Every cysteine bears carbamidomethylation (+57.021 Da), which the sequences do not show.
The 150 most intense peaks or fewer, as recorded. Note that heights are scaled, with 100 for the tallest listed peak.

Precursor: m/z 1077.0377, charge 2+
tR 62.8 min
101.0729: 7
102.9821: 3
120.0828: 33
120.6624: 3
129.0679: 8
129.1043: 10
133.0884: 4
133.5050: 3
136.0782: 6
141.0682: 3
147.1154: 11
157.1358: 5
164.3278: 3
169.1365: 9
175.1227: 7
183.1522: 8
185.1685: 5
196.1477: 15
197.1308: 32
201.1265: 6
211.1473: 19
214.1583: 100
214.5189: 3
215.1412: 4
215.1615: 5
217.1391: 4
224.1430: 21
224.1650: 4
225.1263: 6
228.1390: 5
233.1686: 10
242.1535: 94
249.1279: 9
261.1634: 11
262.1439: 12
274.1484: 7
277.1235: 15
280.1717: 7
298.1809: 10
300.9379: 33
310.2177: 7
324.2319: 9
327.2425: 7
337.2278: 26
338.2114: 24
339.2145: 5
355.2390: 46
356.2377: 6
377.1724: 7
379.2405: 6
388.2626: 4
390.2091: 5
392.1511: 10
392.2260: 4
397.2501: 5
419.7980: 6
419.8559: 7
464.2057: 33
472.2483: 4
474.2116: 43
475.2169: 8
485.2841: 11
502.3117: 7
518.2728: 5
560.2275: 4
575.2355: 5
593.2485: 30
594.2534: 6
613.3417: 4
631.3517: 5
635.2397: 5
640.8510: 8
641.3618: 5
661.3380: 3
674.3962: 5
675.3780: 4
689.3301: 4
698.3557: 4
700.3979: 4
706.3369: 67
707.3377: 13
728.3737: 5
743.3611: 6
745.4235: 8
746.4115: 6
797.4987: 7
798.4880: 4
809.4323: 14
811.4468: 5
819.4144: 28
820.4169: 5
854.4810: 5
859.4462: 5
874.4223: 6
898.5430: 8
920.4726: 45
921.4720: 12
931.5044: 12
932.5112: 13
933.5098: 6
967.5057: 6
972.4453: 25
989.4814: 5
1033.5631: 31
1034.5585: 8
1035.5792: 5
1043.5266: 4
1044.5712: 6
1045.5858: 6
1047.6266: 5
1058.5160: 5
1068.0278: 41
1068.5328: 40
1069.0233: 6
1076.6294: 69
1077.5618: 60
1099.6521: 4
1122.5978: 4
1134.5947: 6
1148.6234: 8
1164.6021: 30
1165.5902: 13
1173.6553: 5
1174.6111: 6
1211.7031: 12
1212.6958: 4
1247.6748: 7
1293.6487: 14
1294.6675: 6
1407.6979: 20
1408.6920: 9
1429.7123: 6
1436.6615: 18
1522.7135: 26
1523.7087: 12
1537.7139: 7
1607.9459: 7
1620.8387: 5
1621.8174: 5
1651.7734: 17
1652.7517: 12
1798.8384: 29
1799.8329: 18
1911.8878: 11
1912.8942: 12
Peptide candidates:
1) QIIFEDNEMLTILESDDK - almost certain
Mods: none
Molecular formula: C93H149N21O35S
Precursor error: +16.8 ppm
Intensity explained: 59%
Protein: Uncharacterized protein (CNY62_02905, A0A291BW23)
Location: 197-214
Protein's organism: Brochothrix thermosphacta
Residues the ladder does not order: Q1-I2
Marked peaks: a1 (101.0729), immonium F (120.0828), y1-H2O (129.1043), y1 (147.1154), LT-H2O internal (197.1308), a2 (214.1583), LT internal (215.1412), a2 isotope (215.1615), b2-H2O (224.1430), b2-NH3 (225.1263), IF-CO internal (233.1686), b2 (242.1535), FE-CO internal (249.1279), IF internal (261.1634), y2 (262.1439), FE internal (277.1235), a3 (327.2425), b3-H2O (337.2278), b3-NH3 (338.2114), b3-NH3 isotope (339.2145), b3 (355.2390), y3 (377.1724), IFE internal (390.2091), FED internal (392.1511), y4 (464.2057), b4-NH3 (485.2841), b4 (502.3117), y5-H2O (575.2355), y5 (593.2485), y5 isotope (594.2534), b5-H2O (613.3417), b5 (631.3517), y6 (706.3369), y6 isotope (707.3377), b6-H2O (728.3737), y7 (819.4144), y7 isotope (820.4169), y8 (920.4726), y8 isotope (921.4720), b8-NH3 (972.4453), b8 (989.4814), y9 (1033.5631), y9 isotope (1034.5585), precursor-H2O++ (1068.0278), precursor-H2O++ isotope (1068.5328), y10 (1164.6021), y11 (1293.6487), y12 (1407.6979), y12 isotope (1408.6920), b12-H2O (1429.7123), y13 (1522.7135), y13 isotope (1523.7087), y14 (1651.7734), y15 (1798.8384), y15 isotope (1799.8329)

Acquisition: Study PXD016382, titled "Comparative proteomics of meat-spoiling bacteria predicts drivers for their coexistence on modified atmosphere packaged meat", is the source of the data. Digested with trypsin. Spectra were recorded on Q Exactive HF-X using HCD fragmentation.